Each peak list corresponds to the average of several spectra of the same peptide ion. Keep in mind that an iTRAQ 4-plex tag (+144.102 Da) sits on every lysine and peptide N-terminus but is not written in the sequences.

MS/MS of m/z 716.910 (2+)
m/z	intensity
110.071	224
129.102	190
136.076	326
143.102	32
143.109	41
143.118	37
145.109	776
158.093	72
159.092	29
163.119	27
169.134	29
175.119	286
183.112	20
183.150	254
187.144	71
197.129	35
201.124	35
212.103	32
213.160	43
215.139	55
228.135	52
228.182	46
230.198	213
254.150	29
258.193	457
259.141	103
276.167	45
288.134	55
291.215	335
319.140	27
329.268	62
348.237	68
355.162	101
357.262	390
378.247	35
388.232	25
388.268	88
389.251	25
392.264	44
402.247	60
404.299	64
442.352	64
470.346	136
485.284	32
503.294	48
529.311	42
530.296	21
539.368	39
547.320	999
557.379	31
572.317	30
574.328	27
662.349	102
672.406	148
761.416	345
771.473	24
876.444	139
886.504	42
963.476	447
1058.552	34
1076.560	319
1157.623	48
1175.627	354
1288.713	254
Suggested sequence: IVISDVDGTITR, very strong
Chemical formula: C59[13C]3H109N16[15N]O21 | Order taken from the database: G8-T9
Fragment annotation: 175.12 -> y_1, 276.17 -> y_2, 389.25 -> y_3, 547.32 -> y_5, 662.35 -> y_6, 761.42 -> y_7, 876.44 -> y_8, 963.48 -> y_9, 1076.56 -> y_10, 1175.63 -> y_11, 258.19 -> b_1, 357.26 -> b_2, 470.35 -> b_3, 557.38 -> b_4, 672.41 -> b_5, 771.47 -> b_6, 886.50 -> b_7, 158.09 -> y_1-NH3, 259.14 -> y_2-NH3, 529.31 -> y_5-H2O, 530.30 -> y_5-NH3, 1058.55 -> y_10-H2O, 539.37 -> b_4-H2O, 230.20 -> a_1, 329.27 -> a_2, 442.35 -> a_3, 183.11 -> internal IS-H2O, 187.14 -> internal TI-CO, 197.13 -> internal TI-H2O, 201.12 -> internal IS, 213.16 -> internal VI, 215.14 -> internal TI, 145.11 -> tag ion

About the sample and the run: Sample from Plasmodium falciparum. Fragmentation type: HCD.